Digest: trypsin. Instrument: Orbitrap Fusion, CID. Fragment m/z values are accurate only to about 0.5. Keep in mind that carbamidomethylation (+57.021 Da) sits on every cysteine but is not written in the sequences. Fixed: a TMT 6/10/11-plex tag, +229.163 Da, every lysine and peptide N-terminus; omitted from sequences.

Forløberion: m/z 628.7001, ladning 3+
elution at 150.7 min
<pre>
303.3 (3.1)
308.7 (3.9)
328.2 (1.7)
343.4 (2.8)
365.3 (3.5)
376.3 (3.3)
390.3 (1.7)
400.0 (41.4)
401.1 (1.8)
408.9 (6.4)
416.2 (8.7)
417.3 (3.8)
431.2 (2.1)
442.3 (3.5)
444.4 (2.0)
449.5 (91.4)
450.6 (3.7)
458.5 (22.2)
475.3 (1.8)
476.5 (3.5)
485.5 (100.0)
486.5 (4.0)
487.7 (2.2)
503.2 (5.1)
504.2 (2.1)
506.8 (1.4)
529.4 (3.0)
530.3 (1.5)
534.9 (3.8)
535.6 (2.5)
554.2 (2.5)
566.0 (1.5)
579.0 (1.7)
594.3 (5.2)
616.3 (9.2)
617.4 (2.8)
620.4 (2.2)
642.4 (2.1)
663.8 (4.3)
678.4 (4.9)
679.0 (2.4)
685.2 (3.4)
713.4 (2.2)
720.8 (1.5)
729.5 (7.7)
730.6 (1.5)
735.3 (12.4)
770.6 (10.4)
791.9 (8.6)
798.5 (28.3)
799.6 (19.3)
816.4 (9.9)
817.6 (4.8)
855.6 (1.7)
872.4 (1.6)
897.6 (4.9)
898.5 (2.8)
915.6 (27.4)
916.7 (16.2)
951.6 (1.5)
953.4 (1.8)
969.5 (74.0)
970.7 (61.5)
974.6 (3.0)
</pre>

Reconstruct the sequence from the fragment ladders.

The neutral mass calculated from the precursor m/z 628.7001 and charge 3+ is 1883.078 Da.

y ions read from the C-terminal end; the starting point is water plus a proton (19.018):
y? 416.2: +397.2 = residues not identified by this step
y? 529.4: +113.2 = L/I
y? 642.4: +113.0 = L/I
y? 872.4: +230.0 = possibly D + D, or E + T, or M + V
y? 969.5: +97.1 = P
Going from the last y ion to the whole peptide (MH+): 914.6 = residues not identified by this step

b series, reading in from the N-terminus, initial value a proton (1.007):
b2 503.2: +502.2 = possibly C(+57.02) + L/I, or S + W, after taking off the terminal +229.16
b3 616.3: +113.1 = L/I
b4 729.5: +113.2 = L/I
b5 816.4: +86.9 = S
b6 915.6: +99.2 = V

Result: [502.2 Da]LLSVP[230.0 Da]LL[397.2 Da], incomplete where a mass is shown. Read L as L or I.

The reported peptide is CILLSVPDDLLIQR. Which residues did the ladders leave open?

(tmt)-C(cam)I accounts for the 502.2 gap (calc. 502.278).
DD accounts for the 230.0 gap (calc. 230.054).
IQR accounts for the 397.2 gap (calc. 397.244).
Calculated mass 1883.075 Da; observed 1883.078 Da.

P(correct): 99%
Peak identities: 416.2: y3, 529.4: y4, 642.4: y5, 872.4: y7, 969.5: y8, 485.5: y8++, 534.9: y9++, 503.2: b2, 616.3: b3, 729.5: b4, 816.4: b5, 915.6: b6, 458.5: b6++, 678.4: b10++, 735.3: b11++, 791.9: b12++, 798.5: b5-H2O, 504.2: b2 isotope, 617.4: b3 isotope, 730.6: b4 isotope, 817.6: b5 isotope, 916.7: b6 isotope